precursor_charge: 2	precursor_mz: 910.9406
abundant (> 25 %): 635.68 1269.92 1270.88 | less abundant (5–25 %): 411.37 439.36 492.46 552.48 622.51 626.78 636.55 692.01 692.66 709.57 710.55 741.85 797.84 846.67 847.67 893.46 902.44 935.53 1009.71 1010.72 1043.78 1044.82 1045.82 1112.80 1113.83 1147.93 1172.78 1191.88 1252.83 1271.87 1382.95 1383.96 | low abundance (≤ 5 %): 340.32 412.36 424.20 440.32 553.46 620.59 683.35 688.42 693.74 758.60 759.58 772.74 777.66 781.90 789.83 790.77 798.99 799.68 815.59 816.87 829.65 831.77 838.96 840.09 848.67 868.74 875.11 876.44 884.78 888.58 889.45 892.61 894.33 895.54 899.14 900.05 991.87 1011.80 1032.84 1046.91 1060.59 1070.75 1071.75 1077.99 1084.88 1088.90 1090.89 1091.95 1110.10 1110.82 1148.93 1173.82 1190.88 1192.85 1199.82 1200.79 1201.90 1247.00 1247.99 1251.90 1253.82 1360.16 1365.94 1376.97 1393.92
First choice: [-17.0265]-QLDVLPYYHSFWNR
Confidence: 99%
PTMs: cyclisation to pyroglutamate on the N-terminus
Theoretical neutral mass: 1819.8682 Da
Intensity explained: 61%
Backbone bonds with an ion: 8 of 13
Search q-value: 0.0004
Residues the ladder does not order: Q1-D3, F11-R14
Peak annotations: [(340.32, "b(3)+"), (411.37, "a(4)+"), (439.36, "b(4)+"), (440.32, "b(4)+ 13C"), (552.48, "b(5)+"), (553.46, "b(5)+ 13C"), (622.51, "y(4)+"), (635.68, "y(9)++"), (692.01, "y(10)++"), (709.57, "y(5)+"), (710.55, "y(5)+ 13C"), (741.85, "y(11)++"), (829.65, "y(6)-NH3+"), (846.67, "y(6)+"), (847.67, "y(6)+ 13C"), (1009.71, "y(7)+"), (1010.72, "y(7)+ 13C"), (1112.80, "b(9)+"), (1113.83, "b(9)+ 13C"), (1172.78, "y(8)+"), (1173.82, "y(8)+ 13C"), (1199.82, "b(10)+"), (1200.79, "b(10)+ 13C"), (1269.92, "y(9)+"), (1270.88, "y(9)+ 13C"), (1382.95, "y(10)+"), (1383.96, "y(10)+ 13C")]

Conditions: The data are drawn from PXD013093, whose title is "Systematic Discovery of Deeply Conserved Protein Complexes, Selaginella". The sample was taken from Selaginella moellendorffii. Conditions of this sample: run type: fraction series; material: green tissue; extract: native protein extract, size exclusion chromatography; fraction: SEC fraction 23. Proteolytic enzyme: trypsin. Tandem mass spectra were obtained on Orbitrap Fusion Lumos. Fragment masses are of low resolution, good to about 0.5 m/z.